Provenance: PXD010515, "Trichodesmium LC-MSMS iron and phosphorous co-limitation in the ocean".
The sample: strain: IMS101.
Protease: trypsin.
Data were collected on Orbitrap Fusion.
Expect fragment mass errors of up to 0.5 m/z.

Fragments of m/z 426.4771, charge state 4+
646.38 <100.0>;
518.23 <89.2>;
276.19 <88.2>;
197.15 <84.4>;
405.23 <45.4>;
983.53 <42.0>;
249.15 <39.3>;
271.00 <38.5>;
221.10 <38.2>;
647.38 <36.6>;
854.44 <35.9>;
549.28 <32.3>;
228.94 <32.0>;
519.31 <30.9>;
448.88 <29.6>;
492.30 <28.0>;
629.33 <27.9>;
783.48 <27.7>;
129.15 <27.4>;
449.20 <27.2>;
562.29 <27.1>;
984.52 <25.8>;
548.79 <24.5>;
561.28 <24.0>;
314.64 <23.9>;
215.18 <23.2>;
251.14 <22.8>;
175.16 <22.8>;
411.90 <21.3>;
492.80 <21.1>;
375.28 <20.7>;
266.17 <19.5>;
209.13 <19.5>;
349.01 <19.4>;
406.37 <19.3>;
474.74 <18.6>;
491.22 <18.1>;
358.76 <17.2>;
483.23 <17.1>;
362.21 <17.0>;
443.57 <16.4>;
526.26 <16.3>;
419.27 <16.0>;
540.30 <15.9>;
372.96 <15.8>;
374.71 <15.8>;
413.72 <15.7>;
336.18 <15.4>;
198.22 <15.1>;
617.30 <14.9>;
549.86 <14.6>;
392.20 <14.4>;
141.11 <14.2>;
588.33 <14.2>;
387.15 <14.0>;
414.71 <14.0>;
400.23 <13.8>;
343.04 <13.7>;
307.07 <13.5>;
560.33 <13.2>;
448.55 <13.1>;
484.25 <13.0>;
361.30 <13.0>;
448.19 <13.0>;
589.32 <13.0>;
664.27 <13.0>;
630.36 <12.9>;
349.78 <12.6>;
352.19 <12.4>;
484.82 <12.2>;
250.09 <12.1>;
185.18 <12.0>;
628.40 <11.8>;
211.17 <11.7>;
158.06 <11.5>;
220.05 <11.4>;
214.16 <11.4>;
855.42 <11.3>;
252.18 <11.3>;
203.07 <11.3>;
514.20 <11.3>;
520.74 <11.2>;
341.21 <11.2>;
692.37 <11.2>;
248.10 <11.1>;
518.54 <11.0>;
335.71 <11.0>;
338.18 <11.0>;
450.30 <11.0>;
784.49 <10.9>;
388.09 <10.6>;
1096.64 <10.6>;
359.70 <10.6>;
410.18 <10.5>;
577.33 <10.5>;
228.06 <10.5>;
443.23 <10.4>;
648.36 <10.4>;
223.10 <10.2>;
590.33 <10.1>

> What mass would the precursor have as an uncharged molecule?
M = (m/z − 1.00728) × 4 = 1701.879 Da.

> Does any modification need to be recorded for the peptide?
No reportable modification.

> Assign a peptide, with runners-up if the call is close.
ELVQHLEAHQIETR 99%

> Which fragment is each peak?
{"y1 +R": 175.16, "y2 +T": 276.19, "y3 +E": 405.23, "y4 +I": 518.23, "y5 +Q": 646.38, "y6 +H": 783.48, "y7 +A": 854.44, "y8 +E": 983.53, "y8^2": 492.30, "y9 +L": 1096.64, "y9^2": 549.28, "y10^2 +H": 617.30, "y5-H2O": 628.40, "y5-NH3": 629.33, "a2": 215.18, "y5-NH3 13C": 630.36, "y5 13C": 647.38, "y6 13C": 784.49, "y7 13C": 855.42, "y8 13C": 984.52}

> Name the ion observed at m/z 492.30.
m/z 492.30: y8^2, the last 8 residues (EAHQIETR), charge 2+.

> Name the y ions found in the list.
y1, y2, y3, y4, y5, y6, y7, y8, y9 and y10.